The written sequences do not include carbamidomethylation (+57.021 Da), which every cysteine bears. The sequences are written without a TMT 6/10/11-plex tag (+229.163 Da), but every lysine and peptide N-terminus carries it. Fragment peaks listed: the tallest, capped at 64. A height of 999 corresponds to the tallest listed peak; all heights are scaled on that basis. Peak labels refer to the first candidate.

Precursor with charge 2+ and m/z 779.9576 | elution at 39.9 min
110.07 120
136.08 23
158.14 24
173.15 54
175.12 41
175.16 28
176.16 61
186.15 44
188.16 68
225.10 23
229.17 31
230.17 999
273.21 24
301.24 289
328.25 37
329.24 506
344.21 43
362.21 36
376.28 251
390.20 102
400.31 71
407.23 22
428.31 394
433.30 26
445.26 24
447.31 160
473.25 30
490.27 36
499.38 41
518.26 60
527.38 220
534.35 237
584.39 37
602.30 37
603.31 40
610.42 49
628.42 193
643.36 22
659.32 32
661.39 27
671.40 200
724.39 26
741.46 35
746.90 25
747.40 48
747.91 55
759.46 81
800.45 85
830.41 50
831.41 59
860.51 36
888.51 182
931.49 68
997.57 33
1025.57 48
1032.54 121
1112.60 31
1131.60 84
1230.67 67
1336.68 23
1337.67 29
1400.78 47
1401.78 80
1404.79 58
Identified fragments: [(376.28, "y(1)"), (447.31, "y(2)"), (534.35, "y(3)"), (671.40, "y(4)"), (800.45, "y(5)"), (931.49, "y(6)"), (1032.54, "y(7)"), (1131.60, "y(8)"), (1230.67, "y(9)"), (329.24, "b(1)"), (428.31, "b(2)"), (527.38, "b(3)"), (628.42, "b(4)"), (759.46, "b(5)"), (888.51, "b(6)"), (1025.57, "b(7)"), (1112.60, "b(8)"), (610.42, "b(4)-H2O"), (741.46, "b(5)-H2O"), (301.24, "a(1)"), (400.31, "a(2)"), (499.38, "a(3)"), (860.51, "a(6)"), (997.57, "a(7)"), (225.10, "internal-HS"), (110.07, "H immonium"), (230.17, "cleaved tag")]
Likeliest peptide: VVVTMEHSAK
Certainty: almost certain
Alternative assignments: -
Mods: only the fixed ones
Matched intensity: 75%
Bond coverage: 9 of 9
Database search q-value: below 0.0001
From protein: Succinyl-CoA:3-ketoacid coenzyme A transferase 1, mitochondrial (Oxct1, Q9D0K2)
Organism: Mus musculus
Observed mass: 1557.901 Da
Stretches of unproven order: none

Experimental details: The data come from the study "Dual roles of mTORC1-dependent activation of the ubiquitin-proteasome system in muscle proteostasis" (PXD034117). Species of origin: Mus musculus. Sample conditions: material: skeletal muscle. Protease for the digest: trypsin. These spectra were measured on Q Exactive HF.